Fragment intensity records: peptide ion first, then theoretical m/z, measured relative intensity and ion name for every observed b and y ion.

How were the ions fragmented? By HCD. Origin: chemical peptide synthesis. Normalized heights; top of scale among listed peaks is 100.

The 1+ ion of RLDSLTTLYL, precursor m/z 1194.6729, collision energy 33
270.192	9 "b2"
385.219	100 "b3"
472.251	12 "b4"
787.431	6 "b7"
900.515	9 "b8"
1063.578	21 "b9"

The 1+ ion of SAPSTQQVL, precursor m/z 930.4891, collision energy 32
132.102	7 "y1"
231.170	7 "y2"
256.129	11 "b3"
343.161	4 "b4"
359.229	11 "y3"
444.209	5 "b5"
572.267	10 "b6"
700.326	28 "b7"
772.420	100 "y7"
799.394	17 "b8"

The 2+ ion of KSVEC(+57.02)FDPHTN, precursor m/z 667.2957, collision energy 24
234.108	7 "y2"
468.220	100 "y4"
550.745	11 "b9^2"
601.269	19 "b10^2"
866.371	96 "b7"

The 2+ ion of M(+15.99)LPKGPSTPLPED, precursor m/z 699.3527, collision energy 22
261.127	8 "b2"
360.140	100 "y3"
463.244	1 "b9^2"
473.224	1 "y4"
486.274	2 "b4"
519.786	3 "b10^2"
568.313	6 "b11^2"
569.293	6 "y11^2"
570.277	15 "y5"
632.834	9 "b12^2"
671.325	3 "y6"
828.428	14 "b8"
912.431	2 "y9"
1038.565	73 "b10"
1137.579	13 "y11"

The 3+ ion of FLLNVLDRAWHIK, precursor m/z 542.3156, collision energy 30
147.113	5 "y1"
260.197	7 "y2"
261.160	19 "b2"
397.256	3 "y3"
405.740	1 "y6^2"
519.796	4 "y8^2"
569.330	6 "y9^2"
626.352	24 "y10^2"
682.893	100 "y11^2"
739.436	22 "y12^2"
810.473	2 "y6"
925.500	1 "y7"
1038.584	2 "y8"

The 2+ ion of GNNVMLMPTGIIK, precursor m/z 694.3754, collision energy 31
147.113	5 "y1"
172.072	27 "b2"
260.197	8 "y2"
286.115	44 "b3"
373.281	2 "y3"
385.183	19 "b4"
430.302	8 "y4"
516.224	5 "b5"
531.350	2 "y5"
628.403	84 "y6"
629.308	3 "b6"
759.443	53 "y7"
872.527	50 "y8"
1003.568	100 "y9"
1102.636	14 "y10"
1216.679	2 "y11"